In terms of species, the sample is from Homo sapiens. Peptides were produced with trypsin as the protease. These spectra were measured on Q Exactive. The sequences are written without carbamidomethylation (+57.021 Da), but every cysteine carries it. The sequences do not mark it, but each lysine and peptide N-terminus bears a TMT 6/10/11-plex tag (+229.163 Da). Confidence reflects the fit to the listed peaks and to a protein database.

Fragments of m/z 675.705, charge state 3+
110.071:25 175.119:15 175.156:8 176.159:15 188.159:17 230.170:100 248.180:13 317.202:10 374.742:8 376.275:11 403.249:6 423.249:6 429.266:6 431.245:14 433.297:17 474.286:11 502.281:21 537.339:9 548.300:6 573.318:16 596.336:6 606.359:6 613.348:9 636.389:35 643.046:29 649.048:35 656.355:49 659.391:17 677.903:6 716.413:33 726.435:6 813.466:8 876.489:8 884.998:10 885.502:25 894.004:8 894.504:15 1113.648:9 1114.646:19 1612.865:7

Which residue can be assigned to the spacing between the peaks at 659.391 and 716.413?
For a gap of 57.022, the match is glycine (G), with residue mass 57.021.

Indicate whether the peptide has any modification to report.
Yes: phosphorylation on T5.

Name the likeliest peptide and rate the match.
SNAAT[Phospho]PTKGPEGK
Reliability: very high, 99%

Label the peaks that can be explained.
intact tag (230.170); b_1 (317.202); y_1 (376.275); a_2 (403.249); b_2 (431.245); y_2 (433.297); a_3 (474.286); b_3 (502.281); y_6++ (537.339); b_4 (573.318); b_8-H3PO4++ (606.359); y_8++ (636.389); precursor-H3PO4+++ (643.046); b_5-H3PO4 (656.355); y_4 (659.391); y_9-H3PO4++ (677.903); y_5 (716.413)

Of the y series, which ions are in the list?
y1, y2, y4, y5, y6 and y8.